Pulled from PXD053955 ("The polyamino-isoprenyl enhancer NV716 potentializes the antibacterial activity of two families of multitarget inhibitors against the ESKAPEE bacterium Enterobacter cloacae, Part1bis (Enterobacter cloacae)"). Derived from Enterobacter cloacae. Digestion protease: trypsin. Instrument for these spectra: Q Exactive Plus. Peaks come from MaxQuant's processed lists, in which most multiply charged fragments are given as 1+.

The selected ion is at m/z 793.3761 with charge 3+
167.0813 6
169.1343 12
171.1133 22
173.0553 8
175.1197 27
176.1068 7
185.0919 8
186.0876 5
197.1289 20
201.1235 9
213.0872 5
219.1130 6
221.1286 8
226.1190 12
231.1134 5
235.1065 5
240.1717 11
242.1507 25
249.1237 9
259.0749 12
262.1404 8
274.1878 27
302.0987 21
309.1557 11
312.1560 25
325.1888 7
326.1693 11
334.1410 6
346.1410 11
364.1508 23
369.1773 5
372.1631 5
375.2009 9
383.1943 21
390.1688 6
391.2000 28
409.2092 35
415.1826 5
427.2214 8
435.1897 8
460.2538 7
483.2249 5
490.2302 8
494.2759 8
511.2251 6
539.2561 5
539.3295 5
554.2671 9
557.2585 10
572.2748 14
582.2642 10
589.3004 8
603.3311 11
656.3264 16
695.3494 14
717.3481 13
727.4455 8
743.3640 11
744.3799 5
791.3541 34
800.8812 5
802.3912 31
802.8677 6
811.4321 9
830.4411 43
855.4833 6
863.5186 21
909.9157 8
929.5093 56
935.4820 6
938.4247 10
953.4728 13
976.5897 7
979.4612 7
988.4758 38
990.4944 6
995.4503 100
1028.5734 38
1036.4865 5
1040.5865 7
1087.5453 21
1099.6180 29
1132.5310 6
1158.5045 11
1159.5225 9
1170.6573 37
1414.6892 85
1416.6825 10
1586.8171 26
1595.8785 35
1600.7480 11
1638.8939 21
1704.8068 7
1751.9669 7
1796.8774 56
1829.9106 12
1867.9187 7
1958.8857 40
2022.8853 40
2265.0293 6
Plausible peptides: {"FTDFAPVDAPTEVWGNHFTAR": "confident"}
Molecular formula: C110H152N28O32
Precursor mass error: -2.6 ppm
Intensity explained: 28%
Cleavages seen: 12 of 20
From protein: YcbX family protein (HWQ14_19560, A0A7H8UJL4)
Location: 80-100
Protein's organism: Enterobacter cloacae
Measured neutral mass: 2377.106 Da
Annotated peaks: 175.1197: y1 | 221.1286: a2 | 231.1134: b2-H2O | 249.1237: b2 | 312.1560: int(PVD) | 334.1410: int(DFA) | 346.1410: b3-H2O | 364.1508: b3 | 383.1943: int(APVD) | 427.2214: int(PTEV) | 435.1897: int(TDFA) | 483.2249: a4 | 494.2759: y4 | 511.2251: b4 | 582.2642: b5 | 743.3640: y13++ | 800.8812: y14++ | 802.3912: y7 | 988.4758: y8 | 1087.5453: y9 | 1414.6892: y12 | 1600.7480: y14 | 1796.8774: y16 | 1867.9187: y17